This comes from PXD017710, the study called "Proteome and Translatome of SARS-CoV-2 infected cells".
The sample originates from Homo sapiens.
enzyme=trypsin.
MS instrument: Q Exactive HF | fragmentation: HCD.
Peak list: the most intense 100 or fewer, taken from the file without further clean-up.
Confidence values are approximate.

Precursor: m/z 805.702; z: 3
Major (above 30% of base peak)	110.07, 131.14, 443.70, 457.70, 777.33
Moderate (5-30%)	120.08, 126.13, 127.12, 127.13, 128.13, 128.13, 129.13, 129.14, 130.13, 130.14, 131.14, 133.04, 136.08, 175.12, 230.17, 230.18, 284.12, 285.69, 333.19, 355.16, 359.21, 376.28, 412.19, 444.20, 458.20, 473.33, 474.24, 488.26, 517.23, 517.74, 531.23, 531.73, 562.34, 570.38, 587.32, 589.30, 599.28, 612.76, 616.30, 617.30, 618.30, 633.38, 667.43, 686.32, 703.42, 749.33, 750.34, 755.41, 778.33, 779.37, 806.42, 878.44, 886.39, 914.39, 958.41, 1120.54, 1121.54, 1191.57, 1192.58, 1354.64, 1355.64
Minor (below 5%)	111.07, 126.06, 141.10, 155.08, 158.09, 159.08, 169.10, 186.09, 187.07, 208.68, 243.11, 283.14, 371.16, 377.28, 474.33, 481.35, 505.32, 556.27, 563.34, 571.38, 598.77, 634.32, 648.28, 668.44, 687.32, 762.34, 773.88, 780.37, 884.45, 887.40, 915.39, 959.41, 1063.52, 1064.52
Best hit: [TMT6plex]-EEEC[Carbamidomethyl]HFYAGGQVYPGEASR (firm)
PTMs: a TMT 6/10/11-plex tag on the N-terminus and carbamidomethylation on C4
Share of listed intensity explained: 72%
Bonds covered: 14 of 18
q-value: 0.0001
Taxon: Homo sapiens
Measured neutral mass: 2414.084 Da
Ions assigned: 110.07 [immonium H]; 111.07 [immonium H iso1]; 120.08 [immonium F]; 126.13 [tag reporter]; 127.12 [tag reporter]; 127.13 [tag reporter]; 128.13 [tag reporter]; 128.13 [tag reporter]; 129.13 [tag reporter]; 129.14 [tag reporter]; 130.13 [tag reporter]; 130.14 [tag reporter]; 131.14 [tag reporter]; 131.14 [tag reporter]; 133.04 [immonium C(cam)]; 136.08 [immonium Y]; 155.08 [internal PG]; 158.09 [y1-NH3]; 159.08 [internal AS]; 175.12 [y1]; 186.09 [internal GQ]; 187.07 [internal GE]; 230.17 [intact tag]; 243.11 [internal GGQ]; 284.12 [internal PGE]; 333.19 [y3]; 355.16 [internal PGEA]; 359.21 [b1]; 457.70 [b5^2]; 458.20 [b5^2 iso1]; 488.26 [b2]; 531.23 [b6^2]; 531.73 [b6^2 iso1]; 589.30 [a3]; 612.76 [b7^2]; 616.30 [y6]; 617.30 [b3]; 618.30 [b3 iso1]; 648.28 [b8^2]; 749.33 [a4]; 750.34 [a4 iso1]; 762.34 [y7-NH3]; 777.33 [b4]; 778.33 [b4 iso1]; 779.37 [y7]; 780.37 [y7 iso1]; 878.44 [y8]; 886.39 [a5]; 887.40 [a5 iso1]; 914.39 [b5]; 915.39 [b5 iso1]; 1063.52 [y10]; 1064.52 [y10 iso1]; 1120.54 [y11]; 1121.54 [y11 iso1]; 1191.57 [y12]; 1192.58 [y12 iso1]; 1354.64 [y13]; 1355.64 [y13 iso1]